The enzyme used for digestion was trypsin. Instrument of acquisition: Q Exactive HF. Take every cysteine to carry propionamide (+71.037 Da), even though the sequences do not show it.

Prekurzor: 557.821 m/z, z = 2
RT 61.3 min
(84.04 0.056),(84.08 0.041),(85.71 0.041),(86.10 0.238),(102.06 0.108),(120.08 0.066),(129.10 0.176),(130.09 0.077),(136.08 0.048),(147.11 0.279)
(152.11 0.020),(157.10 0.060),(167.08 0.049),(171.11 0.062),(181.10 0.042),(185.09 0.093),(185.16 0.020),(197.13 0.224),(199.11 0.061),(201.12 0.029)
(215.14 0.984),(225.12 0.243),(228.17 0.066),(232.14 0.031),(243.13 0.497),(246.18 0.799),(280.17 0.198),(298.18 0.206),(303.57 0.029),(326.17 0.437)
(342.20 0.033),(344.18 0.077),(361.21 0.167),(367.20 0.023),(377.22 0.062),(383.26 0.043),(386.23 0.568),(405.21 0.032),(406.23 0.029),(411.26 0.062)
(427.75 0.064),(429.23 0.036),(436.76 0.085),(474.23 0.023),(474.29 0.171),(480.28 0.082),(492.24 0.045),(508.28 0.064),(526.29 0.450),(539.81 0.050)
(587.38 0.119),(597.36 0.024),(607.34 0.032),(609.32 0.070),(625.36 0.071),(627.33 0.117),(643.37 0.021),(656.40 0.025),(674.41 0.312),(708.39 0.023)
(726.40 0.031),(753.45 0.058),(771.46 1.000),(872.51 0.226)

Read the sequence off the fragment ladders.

The precursor sits at m/z 557.821 with charge 2+, so the neutral mass is 1113.627 Da.

y ladder as read from the C-terminus, with water plus a proton (19.018) as the base:
y1 147.11: +128.09 = K
y2 246.18: +99.07 = V
y3 361.21: +115.03 = D
y4 474.29: +113.08 = L/I
y5 587.38: +113.09 = L/I
y6 674.41: +87.03 = S
y7 771.46: +97.05 = P
y8 872.51: +101.05 = T
Interval from the last y ion to the full peptide (MH+): 242.12 = a gap consistent with E + L/I, or K + N

b series, read from the N-terminus, starting from a proton (1.007):
b2 243.13: +242.12 = a gap consistent with E + L/I, or K + N
b3 344.18: +101.05 = T

The steps fix [242.12]TPSLLDVK, where a mass stands for residues that they leave open. Mass does not tell L from I, so L stands for either.

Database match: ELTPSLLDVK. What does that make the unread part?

Gap 242.12 -> EL (242.127)
Total: 1113.628 Da calculated, 1113.627 Da from the precursor.

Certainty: confident
Marked peaks: [(147.11, "y1"), (246.18, "y2"), (361.21, "y3"), (474.29, "y4"), (587.38, "y5"), (674.41, "y6"), (771.46, "y7"), (386.23, "y7 2+"), (872.51, "y8"), (436.76, "y8 2+"), (243.13, "b2"), (344.18, "b3"), (129.10, "y1-H2O"), (130.09, "y1-NH3"), (228.17, "y2-H2O"), (656.40, "y6-H2O"), (753.45, "y7-H2O"), (427.75, "y8-H2O 2+"), (225.12, "b2-H2O"), (326.17, "b3-H2O"), (102.06, "a1"), (215.14, "a2"), (157.10, "int PS-CO"), (167.08, "int PS-H2O"), (171.11, "int TP-CO"), (181.10, "int TP-H2O"), (185.09, "int PS"), (199.11, "int TP"), (201.12, "int SL"), (280.17, "int PSL-H2O"), (298.18, "int PSL"), (342.20, "int LLD"), (411.26, "int PSLL"), (429.23, "int SLLD"), (526.29, "int PSLLD"), (625.36, "int PSLLDV"), (84.04, "Imm-E-H2O"), (84.08, "Imm-K-NH3"), (86.10, "Imm-L/I")]